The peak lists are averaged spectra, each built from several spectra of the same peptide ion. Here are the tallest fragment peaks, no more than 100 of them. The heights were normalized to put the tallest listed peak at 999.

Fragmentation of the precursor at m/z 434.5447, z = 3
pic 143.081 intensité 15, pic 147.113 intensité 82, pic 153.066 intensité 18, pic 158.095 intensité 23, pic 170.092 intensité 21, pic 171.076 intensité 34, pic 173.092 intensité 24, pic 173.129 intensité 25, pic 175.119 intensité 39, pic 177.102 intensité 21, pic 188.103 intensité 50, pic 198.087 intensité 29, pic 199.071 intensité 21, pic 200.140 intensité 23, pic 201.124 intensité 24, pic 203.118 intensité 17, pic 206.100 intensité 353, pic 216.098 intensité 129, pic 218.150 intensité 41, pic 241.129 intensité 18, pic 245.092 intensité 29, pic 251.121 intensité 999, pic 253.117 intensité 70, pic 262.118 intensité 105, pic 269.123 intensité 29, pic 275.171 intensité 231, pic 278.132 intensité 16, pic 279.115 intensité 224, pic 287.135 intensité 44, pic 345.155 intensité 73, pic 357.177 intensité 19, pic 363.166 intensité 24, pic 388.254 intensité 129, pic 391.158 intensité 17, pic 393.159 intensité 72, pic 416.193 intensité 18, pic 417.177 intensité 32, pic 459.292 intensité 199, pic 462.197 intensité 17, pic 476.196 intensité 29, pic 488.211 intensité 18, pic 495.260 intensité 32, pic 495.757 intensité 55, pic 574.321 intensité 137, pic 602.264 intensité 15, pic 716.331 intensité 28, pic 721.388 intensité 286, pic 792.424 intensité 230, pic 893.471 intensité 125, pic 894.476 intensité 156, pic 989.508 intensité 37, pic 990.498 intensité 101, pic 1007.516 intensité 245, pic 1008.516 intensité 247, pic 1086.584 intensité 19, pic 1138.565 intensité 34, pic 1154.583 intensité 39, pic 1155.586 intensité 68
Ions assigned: {"y1": 147.113, "y2": 218.150, "y3": 275.171, "y4": 388.254, "y5": 459.292, "y6": 574.321, "y7": 721.388, "y8": 792.424, "y9": 893.471, "y10": 1007.516, "y11": 1154.583, "y2-H2O": 200.140, "y2-NH3": 201.124, "y10-H2O": 989.508, "y10-H2O 2+": 495.260, "b3-CH4SO": 345.155, "internal-NTA-H2O": 269.123, "internal-NTA": 287.135, "internal-DALG": 357.177, "internal-FNT": 363.166, "y10 isotope": 1008.516}
Leading candidate: M[+15.9949]FNTAFDALGAK, 0.99
Calculated mass: 1300.6122 Da | Source protein: Glutathionyl-hydroquinone reductase YqjG (yqjG, P42620) | Position in protein: 155-166 | Organism: Escherichia coli | Residues whose order the peaks leave open: none

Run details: The origin of the sample is Escherichia coli. Dissociation method: HCD.